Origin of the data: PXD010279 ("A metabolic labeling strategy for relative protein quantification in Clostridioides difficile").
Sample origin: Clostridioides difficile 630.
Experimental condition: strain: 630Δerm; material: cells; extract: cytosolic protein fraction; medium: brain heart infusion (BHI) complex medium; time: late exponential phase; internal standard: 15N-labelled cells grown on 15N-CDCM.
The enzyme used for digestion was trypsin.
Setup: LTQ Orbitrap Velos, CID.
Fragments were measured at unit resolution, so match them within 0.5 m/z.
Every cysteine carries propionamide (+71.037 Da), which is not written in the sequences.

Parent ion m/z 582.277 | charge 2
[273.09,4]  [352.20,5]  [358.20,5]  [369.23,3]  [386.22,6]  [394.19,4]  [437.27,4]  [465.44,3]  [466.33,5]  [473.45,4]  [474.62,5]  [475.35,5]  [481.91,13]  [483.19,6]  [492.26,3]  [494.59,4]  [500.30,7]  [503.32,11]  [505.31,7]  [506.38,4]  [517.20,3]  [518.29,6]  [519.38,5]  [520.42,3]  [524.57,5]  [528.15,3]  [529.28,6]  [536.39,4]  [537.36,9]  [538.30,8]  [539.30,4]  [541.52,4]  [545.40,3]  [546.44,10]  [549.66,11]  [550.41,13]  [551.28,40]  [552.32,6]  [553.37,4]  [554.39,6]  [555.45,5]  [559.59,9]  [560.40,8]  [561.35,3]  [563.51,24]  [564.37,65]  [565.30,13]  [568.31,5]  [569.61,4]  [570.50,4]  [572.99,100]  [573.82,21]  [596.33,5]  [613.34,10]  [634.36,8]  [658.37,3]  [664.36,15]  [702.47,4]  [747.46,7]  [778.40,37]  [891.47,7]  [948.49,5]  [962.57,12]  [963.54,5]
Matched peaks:
- 358.20: a4+
- 369.23: b4-NH3+
- 386.22: b4+
- 437.27: y3+
- 483.19: b5-NH3+
- 500.30: b5+
- 503.32: y8++
- 551.28: y4+
- 552.32: y4+ iso1
- 572.99: precursor-H2O++
- 596.33: b6-NH3+
- 613.34: b6+
- 664.36: y5+
- 778.40: y6+
- 891.47: y7+
Top candidate: ASNLNINM[Oxidation]DR, 99%
Modifications: oxidation on M8
Molecular formula: C45H78N16O18S
Matched intensity: 41%
Bond coverage: 6 of 9
Residues the ladder does not order: A1-S2, M8-R10